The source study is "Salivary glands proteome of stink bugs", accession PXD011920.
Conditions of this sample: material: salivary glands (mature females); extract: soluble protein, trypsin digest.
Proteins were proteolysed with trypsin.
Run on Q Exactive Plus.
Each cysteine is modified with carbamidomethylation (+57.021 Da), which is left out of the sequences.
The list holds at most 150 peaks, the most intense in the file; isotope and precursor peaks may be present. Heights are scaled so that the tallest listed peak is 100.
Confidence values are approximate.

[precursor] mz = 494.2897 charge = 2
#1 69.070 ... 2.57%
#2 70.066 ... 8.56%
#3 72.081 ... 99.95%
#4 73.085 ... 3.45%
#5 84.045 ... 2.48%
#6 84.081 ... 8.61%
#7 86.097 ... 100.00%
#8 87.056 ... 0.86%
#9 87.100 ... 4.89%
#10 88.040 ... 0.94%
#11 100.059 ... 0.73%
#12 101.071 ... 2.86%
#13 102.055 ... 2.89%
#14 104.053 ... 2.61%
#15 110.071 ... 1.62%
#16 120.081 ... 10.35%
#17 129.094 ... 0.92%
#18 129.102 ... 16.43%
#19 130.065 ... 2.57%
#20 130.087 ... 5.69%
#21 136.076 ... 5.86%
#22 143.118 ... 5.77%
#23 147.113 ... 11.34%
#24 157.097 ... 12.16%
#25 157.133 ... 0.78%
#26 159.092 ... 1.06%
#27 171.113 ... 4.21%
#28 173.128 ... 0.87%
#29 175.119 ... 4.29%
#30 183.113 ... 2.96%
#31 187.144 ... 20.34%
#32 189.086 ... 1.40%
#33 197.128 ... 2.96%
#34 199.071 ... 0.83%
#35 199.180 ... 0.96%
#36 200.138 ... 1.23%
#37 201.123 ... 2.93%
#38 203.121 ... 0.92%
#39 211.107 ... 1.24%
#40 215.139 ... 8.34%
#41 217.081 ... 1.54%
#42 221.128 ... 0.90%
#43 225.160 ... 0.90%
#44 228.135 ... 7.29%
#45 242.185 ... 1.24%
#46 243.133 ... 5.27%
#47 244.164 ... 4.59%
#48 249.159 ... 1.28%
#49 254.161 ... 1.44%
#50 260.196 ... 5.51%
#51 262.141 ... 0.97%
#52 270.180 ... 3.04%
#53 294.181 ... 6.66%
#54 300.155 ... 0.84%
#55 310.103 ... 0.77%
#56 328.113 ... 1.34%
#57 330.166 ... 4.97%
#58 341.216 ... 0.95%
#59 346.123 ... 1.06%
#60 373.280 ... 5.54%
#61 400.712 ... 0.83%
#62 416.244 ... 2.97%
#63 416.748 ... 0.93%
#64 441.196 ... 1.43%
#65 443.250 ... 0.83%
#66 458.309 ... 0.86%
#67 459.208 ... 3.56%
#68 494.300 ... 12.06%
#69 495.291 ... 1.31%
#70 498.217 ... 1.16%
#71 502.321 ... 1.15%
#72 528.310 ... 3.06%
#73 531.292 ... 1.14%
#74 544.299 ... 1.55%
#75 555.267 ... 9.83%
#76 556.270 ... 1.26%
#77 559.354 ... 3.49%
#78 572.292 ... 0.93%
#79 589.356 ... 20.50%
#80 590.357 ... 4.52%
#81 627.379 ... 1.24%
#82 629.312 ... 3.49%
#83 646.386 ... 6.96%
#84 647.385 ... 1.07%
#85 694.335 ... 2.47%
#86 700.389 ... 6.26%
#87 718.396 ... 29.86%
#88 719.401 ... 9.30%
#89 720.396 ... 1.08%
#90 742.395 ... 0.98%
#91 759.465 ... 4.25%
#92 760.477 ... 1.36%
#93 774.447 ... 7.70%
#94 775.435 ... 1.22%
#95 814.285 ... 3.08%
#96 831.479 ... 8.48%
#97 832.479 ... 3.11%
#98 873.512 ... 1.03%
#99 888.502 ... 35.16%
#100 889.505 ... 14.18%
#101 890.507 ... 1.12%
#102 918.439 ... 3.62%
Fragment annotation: 72.081 [imm(V)], 73.085 [imm(V) isotope], 84.045 [imm(E-H2O)], 84.081 [imm(K-NH3)], 86.097 [imm(L/I)], 87.100 [imm(L/I) isotope], 102.055 [imm(E)], 129.102 [a2], 130.087 [y1-NH3], 143.118 [int(GI-CO)], 147.113 [y1], 157.097 [b2], 171.113 [int(GI)], 189.086 [int(ES-CO)], 199.071 [int(ES-H2O)], 215.139 [int(IE-CO)], 217.081 [int(ES)], 242.185 [a3], 243.133 [int(IE)], 260.196 [y2], 270.180 [b3], 300.155 [int(GIE)], 328.113 [int(ESE-H2O)], 330.166 [int(IES)], 346.123 [int(ESE)], 373.280 [y3], 416.244 [y7^2+], 416.748 [y7^2+ isotope], 443.250 [int(SELL)], 459.208 [int(IESE)], 502.321 [y4], 589.356 [y5], 590.357 [y5 isotope], 700.389 [y6-H2O], 718.396 [y6], 719.401 [y6 isotope], 831.479 [y7], 832.479 [y7 isotope], 888.502 [y8], 889.505 [y8 isotope], 890.507 [y8 2nd isotope]
Matches:
  VGIESELLK	99%
Share of listed intensity explained: 71% | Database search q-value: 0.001